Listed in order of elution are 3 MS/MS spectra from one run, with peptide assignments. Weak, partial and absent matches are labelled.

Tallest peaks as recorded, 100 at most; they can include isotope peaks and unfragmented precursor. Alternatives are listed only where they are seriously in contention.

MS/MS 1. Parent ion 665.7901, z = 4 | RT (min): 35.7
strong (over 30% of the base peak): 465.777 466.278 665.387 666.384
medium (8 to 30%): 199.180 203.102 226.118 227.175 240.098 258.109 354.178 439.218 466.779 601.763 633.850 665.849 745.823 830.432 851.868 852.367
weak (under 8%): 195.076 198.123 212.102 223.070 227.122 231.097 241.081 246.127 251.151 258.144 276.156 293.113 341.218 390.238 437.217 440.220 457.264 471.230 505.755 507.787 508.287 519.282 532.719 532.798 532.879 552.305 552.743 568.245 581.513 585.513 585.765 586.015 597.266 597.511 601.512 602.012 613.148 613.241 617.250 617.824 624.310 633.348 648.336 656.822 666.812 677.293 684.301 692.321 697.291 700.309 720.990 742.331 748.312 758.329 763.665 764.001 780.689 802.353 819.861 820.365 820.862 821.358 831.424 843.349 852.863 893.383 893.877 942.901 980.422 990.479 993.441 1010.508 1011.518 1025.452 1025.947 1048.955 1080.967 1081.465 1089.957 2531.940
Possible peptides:
#1 EQPQQTVM[Oxidation]PDHSQSASHM[Oxidation]ETTMK	98%
Error: +0.0 ppm
Bonds covered: 8 of 22
From protein: THO complex subunit 5 homolog (Thoc5, Q8BKT7)
Interpreted peaks: b2-H2O (240.098) | y15(2+) 13C (852.367) | y15(2+) (851.868) | b2 (258.109) | y21(4+) 13C (601.763) | y13(2+) (745.823) | y7 (893.383) | y15-CH4SO(2+) (819.861) | b2-NH3 (241.081) | y19-NH3(2+) (1080.967) | y15(2+) 13C2 (852.863) | y21(4+) 13C2 (602.012) | y21(4+) (601.512) | y15-NH3(2+) (843.349) | y15-CH4SO(2+) 13C (820.365) | y15-CH4SO(2+) 13C2 (820.862) | y12(2+) (677.293) | y19-NH3(2+) 13C (1081.465) | y16(3+) (617.250) | y15-CH4SO(2+) 13C3 (821.358) | y8 (980.422) | y18-CH4SO(2+) (993.441) | y18(2+) 13C (1025.947) | y15(3+) (568.245) | y18(2+) (1025.452)

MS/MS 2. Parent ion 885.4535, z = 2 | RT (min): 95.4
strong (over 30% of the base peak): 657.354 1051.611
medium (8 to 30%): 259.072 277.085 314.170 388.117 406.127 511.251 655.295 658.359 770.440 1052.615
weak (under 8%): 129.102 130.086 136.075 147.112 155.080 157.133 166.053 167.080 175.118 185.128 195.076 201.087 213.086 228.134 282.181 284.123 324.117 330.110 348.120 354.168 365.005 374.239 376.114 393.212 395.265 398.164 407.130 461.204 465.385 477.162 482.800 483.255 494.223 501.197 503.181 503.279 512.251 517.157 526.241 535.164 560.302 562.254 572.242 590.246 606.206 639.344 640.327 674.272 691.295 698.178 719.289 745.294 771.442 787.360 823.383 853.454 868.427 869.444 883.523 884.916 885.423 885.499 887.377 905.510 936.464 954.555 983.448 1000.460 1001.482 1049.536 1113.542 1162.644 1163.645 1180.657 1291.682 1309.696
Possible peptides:
#1 LAEM[Oxidation]EEPALLPGENIK	99%
Error: +0.4 ppm
Bonds covered: 13 of 15
From protein: Phosphatidylinositol-3,5-bisphosphate 3-phosphatase MTMR2 (Mtmr2, Q9Z2D1)
Interpreted peaks: y6 (657.354) | y10 (1051.611) | y7 (770.440) | y10 13C (1052.615) | int(EM[Oxidation]) (277.085) | y6 13C (658.359) | int(EM[Oxidation]E) (406.127) | int(PGENI) (511.251) | int(EM[Oxidation]-H2O) (259.072) | int(EM[Oxidation]E-H2O) (388.117) | b3 (314.170) | b6-CH4SO (655.295) | b6 (719.289) | int(PGEN) (398.164) | y11 (1180.657) | b2 (185.128) | b4 (461.204) | y8 (883.523) | y12 (1309.696) | int(PAL) (282.181) | y3 (374.239) | y6-NH3 (640.327) | b5 (590.246) | y5 (560.302) | b9 (1000.460) | a2 (157.133) | y11-H2O (1162.644) | y7 13C (771.442) | int(AEM[Oxidation]) (348.120) | int(PALL) (395.265) | y6-H2O (639.344) | b8 (887.377) | int(PGE) (284.123) | b5-H2O (572.242) | y1 (147.112) | y9 (954.555) | a6 (691.295) | b9-CH4SO (936.464) | a5 (562.254) | y4 (503.279) | y1-H2O (129.102) | y1-NH3 (130.086) | b10 (1113.542) | int(PGENI) 13C (512.251) | int(PG) (155.080) | b8-CH4SO (823.383) | int(AE) (201.087) | int(EM[Oxidation]E) 13C (407.130) | int(AEM[Oxidation]E) (477.162) | int(M[Oxidation]EEP) (503.181) | precursor-CH4SO(2+) (853.454) | y12-H2O (1291.682) | y11-H2O 13C (1163.645) | int(AEM[Oxidation]-H2O) (330.110) | int(NI) (228.134)

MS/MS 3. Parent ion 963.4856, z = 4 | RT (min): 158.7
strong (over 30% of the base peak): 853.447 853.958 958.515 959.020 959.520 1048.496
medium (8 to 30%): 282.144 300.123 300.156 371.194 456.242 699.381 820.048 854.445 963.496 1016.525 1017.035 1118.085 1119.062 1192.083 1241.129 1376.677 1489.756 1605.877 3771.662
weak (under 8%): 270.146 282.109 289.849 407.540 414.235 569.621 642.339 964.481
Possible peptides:
#1 EAVAALPSDVTTQSVM[Oxidation]GFDPLPPLDTIYSYVRPER	60%
Interpreted peaks: y16(2+) (958.515) | y16(2+) 13C (959.020) | y14(2+) (853.447) | y16(2+) 13C2 (959.520) | b3 (300.156) | b4 (371.194) | y19(2+) (1118.085) | b3-H2O (282.144) | y21(2+) (1241.129) | y10(2+) (642.339)

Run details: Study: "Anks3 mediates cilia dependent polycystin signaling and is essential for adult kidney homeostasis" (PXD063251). The sample analysed here came from Mus musculus. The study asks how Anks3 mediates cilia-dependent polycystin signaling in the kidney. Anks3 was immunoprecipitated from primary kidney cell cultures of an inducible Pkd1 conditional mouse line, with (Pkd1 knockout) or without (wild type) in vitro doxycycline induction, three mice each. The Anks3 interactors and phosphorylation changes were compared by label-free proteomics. The sample: strain: Pkd1 flox/flox; Pax8rtTA; TetOCre; material: primary kidney cell culture; extract: anti-Anks3 immunoprecipitate, 75 kDa gel band. The proteins had been digested by trypsin. Instrument used: Q Exactive Plus.